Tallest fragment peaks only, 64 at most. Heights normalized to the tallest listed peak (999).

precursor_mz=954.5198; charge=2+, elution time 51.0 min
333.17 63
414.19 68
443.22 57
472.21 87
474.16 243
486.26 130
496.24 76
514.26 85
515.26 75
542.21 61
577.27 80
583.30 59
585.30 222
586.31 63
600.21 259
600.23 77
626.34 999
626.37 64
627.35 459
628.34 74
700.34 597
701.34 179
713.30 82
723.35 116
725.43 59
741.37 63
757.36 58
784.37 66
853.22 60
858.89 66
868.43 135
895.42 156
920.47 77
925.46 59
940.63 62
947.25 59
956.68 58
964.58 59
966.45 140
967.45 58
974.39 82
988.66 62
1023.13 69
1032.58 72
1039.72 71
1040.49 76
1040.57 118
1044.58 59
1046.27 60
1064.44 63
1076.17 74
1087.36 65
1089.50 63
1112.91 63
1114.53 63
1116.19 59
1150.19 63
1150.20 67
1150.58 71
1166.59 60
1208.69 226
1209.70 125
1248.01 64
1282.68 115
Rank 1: LITDAADPAPAFVPPVWK
Est. probability: 0.90
Next best: -
PTMs: none
Chemical formula: C92H138N20O24
Precursor error: +3.0 ppm
Intensity explained: 45%
Protein: Sedoheptulose-1,7-bisphosphatase, chloroplastic (SBP, A3QSS1)
Protein positions: 475-492
Observed mass: 1907.025 Da
Stretches of unproven order: L1-D4, P8-A9, P10-F12, P14-V16, W17-K18
Peak annotations: 333.17 -> y2+ +WK, 626.34 -> y5+ +PPV, 725.43 -> y6+ +V, 1040.57 -> y9+ +PAF, 1208.69 -> y11+ +PA, 443.22 -> b4+, 514.26 -> b5+ +A, 585.30 -> b6+ +A, 700.34 -> b7+ +D, 868.43 -> b9+ +PA, 1282.68 -> b13+, 414.19 -> y3-H2O+, 925.46 -> y8-H2O+, 496.24 -> b5-H2O+, 486.26 -> a5+, 586.31 -> b6+ iso1, 701.34 -> b7+ iso1, 1209.70 -> y11+ iso1

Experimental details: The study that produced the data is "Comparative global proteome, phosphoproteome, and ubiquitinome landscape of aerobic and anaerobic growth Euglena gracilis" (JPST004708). The sample was sourced from Euglena gracilis. Experimental condition: strain: NIES-48; material: cells; treatment: aerobic; medium: nitrogen-free modified Cramer-Myers medium pH 3.5; extract: K-epsilon-GG ubiquitin remnant peptide enrichment; method: timsTOF HT, 60 min gradient, DDA. The proteins had been digested by trypsin. Fragment masses are of low resolution, good to about 0.5 m/z.